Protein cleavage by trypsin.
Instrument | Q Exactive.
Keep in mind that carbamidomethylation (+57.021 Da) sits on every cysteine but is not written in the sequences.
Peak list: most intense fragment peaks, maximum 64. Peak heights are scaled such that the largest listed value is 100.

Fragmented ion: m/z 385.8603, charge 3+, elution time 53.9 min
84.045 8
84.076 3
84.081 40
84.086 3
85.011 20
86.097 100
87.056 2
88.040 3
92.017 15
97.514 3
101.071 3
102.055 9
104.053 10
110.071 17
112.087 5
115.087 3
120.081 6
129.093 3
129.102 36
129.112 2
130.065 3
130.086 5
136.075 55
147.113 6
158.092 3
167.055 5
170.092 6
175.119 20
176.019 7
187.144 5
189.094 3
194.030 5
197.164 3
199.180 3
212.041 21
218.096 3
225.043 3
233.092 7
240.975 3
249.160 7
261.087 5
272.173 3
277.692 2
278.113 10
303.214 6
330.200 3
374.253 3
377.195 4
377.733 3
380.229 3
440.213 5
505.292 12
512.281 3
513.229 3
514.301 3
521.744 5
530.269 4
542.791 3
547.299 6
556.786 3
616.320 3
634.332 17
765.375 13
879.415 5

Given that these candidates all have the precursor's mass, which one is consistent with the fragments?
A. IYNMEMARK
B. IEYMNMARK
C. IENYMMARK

The answer is A, IYNMEMARK. Ion types: b and y; matched: 9 for A, 5 for B and 5 for C.

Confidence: 0.99
Labelled peaks: 84.045 immonium E-18, 84.081 immonium K-17, 86.097 immonium L/I, 87.056 immonium N, 102.055 immonium E, 104.053 immonium M, 112.087 immonium R-17, 129.102 y1-18, 130.086 y1-17, 136.075 immonium Y, 147.113 y1, 249.160 a2, 278.113 int YN, 303.214 y2, 374.253 y3, 440.213 y7^2, 505.292 y4, 513.229 y8-17^2, 521.744 y8^2, 616.320 y5-18, 634.332 y5, 765.375 y6, 879.415 y7